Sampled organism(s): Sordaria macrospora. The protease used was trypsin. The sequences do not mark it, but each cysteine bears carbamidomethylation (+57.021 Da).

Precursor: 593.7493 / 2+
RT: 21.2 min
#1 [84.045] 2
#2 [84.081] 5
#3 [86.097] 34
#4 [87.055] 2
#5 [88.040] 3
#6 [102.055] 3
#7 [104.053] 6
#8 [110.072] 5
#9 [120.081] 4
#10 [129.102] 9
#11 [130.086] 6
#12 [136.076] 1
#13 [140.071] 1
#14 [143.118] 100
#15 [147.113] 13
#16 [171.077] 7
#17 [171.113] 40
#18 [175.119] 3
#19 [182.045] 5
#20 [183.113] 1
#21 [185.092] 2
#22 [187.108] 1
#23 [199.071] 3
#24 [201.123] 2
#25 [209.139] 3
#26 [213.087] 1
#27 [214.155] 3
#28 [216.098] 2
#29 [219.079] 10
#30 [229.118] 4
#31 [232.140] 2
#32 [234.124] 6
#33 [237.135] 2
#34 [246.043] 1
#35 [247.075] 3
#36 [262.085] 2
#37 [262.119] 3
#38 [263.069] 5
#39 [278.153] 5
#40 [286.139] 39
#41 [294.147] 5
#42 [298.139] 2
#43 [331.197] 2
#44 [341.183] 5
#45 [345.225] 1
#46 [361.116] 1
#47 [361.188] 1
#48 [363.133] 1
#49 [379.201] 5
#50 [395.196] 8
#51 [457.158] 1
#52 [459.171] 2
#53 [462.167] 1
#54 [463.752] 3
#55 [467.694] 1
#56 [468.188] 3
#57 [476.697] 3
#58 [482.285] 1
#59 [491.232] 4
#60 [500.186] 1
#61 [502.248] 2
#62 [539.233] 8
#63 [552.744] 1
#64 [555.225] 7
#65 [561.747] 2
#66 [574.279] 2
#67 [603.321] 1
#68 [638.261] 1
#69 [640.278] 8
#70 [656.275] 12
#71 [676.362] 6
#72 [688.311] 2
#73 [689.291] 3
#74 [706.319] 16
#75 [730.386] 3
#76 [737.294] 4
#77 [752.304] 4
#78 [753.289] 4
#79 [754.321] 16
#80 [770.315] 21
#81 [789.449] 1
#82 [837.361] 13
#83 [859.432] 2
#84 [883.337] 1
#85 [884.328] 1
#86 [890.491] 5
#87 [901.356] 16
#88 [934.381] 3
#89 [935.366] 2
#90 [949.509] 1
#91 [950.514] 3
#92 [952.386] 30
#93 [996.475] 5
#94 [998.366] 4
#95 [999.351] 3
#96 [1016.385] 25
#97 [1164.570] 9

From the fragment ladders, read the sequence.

The uncharged mass of the precursor at m/z 593.7493 (2+) is 1185.484 Da.

Series: y; read from: C-terminus; start: water plus a proton (19.018):
y1 147.113: +128.095 = K
y2 294.147: +147.034 = M(+15.99)
y3 395.196: +101.049 = T
y4 555.225: +160.029 = C(+57.02)
y5 656.275: +101.050 = T
y6 770.315: +114.040 = N
y7 901.356: +131.041 = M
y8 1016.385: +115.029 = D
MH+ exceeds the last y ion by 170.11, corresponding to a gap, perhaps A + V, or G + L/I

Series: b; read from: N-terminus; start: a proton (1.007):
b2 171.113: +170.106 = a gap, perhaps A + V, or G + L/I
b3 286.139: +115.026 = D

From these steps alone: {170.106}DMNTCTM[+15.9949]K.

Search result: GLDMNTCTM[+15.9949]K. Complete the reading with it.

- GL: calculated 170.106, observed 170.106
The peptide's calculated mass is 1185.483 Da.

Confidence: high, 98%
Peak identities:
| m/z | ion |
|---|---|
| 143.118 | a2 |
| 171.113 | b2 |
| 286.139 | b3 |
| 86.097 | imm(L/I) |
| 952.386 | y8-64 |
| 1016.385 | y8 |
| 770.315 | y6 |
| 706.319 | y6-64 |
| 901.356 | y7 |
| 147.113 | y1 |
| 837.361 | y7-64 |
| 656.275 | y5 |
| 219.079 | int DM-28 |
| 129.102 | y1-18 |
| 395.196 | y3 |
| 555.225 | y4 |
| 130.086 | y1-17 |
| 104.053 | imm(M) |
| 294.147 | y2 |
| 84.081 | imm(K-17) |
| 753.289 | y6-17 |
| 229.118 | int LD |
| 752.304 | y6-18 |
| 998.366 | y8-18 |
| 999.351 | y8-17 |
| 88.040 | imm(D) |
| 247.075 | int DM |
| 262.085 | int TC |
| 331.197 | y3-64 |
| 216.098 | int NT |
| 201.123 | int LD-28 |
| 561.747 | precursor-64^2 |
| 87.055 | imm(N) |
| 638.261 | y5-18 |
| 884.328 | y7-17 |
| 363.133 | int TCT |
| 462.167 | int DMNT |
| 361.116 | int DMN |
| 500.186 | y8-17^2 |
Probable second peptide in the scan: ETEDVDTVTIGHHAVR, 3+, precursor 593.63. Ions: y1 175.119, y3 345.225, y4 482.285, y6 676.362, y7 789.449, y8 890.491